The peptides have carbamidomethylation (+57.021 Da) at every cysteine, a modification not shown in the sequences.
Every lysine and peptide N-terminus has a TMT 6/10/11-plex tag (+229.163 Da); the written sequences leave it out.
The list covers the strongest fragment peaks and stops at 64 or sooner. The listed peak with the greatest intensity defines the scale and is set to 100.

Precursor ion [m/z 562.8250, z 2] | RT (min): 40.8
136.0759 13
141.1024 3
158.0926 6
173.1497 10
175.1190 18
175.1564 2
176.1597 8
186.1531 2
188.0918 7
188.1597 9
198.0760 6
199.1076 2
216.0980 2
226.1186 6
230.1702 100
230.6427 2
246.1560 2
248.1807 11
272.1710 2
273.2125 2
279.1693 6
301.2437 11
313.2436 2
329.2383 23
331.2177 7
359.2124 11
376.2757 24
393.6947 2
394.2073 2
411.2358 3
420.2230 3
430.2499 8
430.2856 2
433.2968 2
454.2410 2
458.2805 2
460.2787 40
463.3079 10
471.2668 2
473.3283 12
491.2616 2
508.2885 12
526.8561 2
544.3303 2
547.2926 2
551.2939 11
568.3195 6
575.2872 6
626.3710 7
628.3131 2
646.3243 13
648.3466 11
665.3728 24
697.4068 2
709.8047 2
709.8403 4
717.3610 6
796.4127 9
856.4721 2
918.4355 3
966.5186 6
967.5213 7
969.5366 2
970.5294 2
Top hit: VMPPPQAR
Confidence in the match: almost certain
Error: -1.8 ppm
Observed mass: 1123.635 Da
Peak identities: y1-NH3 at 158.0926 | y1 at 175.1190 | tag ion at 230.1702 | y2 at 246.1560 | a1 at 301.2437 | b1 at 329.2383 | internal-PPQA at 394.2073 | internal-PPPQ at 420.2230 | y4-NH3 at 454.2410 | b2 at 460.2787 | y4 at 471.2668 | internal-PPPQA at 491.2616 | y5-NH3 at 551.2939 | y5 at 568.3195 | y6-NH3 at 648.3466 | y6 at 665.3728 | y7 at 796.4127

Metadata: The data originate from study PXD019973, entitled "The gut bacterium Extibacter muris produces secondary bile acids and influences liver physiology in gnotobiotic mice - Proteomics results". Source organism: Mus musculus. The sample: material: liver. Protease: trypsin. Spectra from Q Exactive HF.